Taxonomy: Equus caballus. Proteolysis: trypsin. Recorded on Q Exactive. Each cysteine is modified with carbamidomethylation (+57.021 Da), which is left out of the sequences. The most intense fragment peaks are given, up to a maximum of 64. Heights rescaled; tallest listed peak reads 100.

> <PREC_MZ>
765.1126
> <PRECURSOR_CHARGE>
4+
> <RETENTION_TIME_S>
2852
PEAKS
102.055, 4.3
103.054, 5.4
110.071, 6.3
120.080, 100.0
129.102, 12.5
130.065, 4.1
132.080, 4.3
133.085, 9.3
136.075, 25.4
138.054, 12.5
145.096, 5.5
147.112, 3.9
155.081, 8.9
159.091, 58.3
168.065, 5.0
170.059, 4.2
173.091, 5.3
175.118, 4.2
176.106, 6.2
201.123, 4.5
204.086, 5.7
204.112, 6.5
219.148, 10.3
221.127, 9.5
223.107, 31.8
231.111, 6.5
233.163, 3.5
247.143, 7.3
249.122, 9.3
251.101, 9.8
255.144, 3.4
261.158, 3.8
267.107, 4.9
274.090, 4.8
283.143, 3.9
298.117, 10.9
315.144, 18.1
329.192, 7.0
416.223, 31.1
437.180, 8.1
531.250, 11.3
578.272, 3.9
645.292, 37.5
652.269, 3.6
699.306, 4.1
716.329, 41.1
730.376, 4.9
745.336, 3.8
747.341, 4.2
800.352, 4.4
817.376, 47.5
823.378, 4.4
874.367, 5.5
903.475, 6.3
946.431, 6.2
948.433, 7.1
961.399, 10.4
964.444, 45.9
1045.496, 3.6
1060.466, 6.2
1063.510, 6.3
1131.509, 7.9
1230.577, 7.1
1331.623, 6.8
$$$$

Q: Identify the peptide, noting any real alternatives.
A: SYWQSLGISPFHEYAEVVFTANDSGPR (secure)

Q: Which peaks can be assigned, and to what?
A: 175.118 y1, 329.192 y3, 416.223 y4, 531.250 y5, 645.292 y6, 716.329 y7, 817.376 y8, 964.444 y9, 1063.510 y10, 251.101 b2, 437.180 b3, 652.269 b5, 948.433 b16 2+, 255.144 y2-NH3, 699.306 y7-NH3, 800.352 y8-NH3, 946.431 y9-H2O, 1045.496 y10-H2O, 747.341 b6-H2O, 223.107 a2, 145.096 TA-CO internal, 155.081 GP internal, 173.091 TA internal, 201.123 SL internal, 219.148 VF-CO internal, 221.127 FT-CO internal, 231.111 FT-H2O internal, 247.143 VF internal, 249.122 FT internal, 267.107 HE internal, 315.144 WQ internal, 102.055 immonium E, 110.071 immonium H, 120.080 immonium F, 136.075 immonium Y, 159.091 immonium W

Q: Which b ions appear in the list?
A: b2, b3, b5 and b16.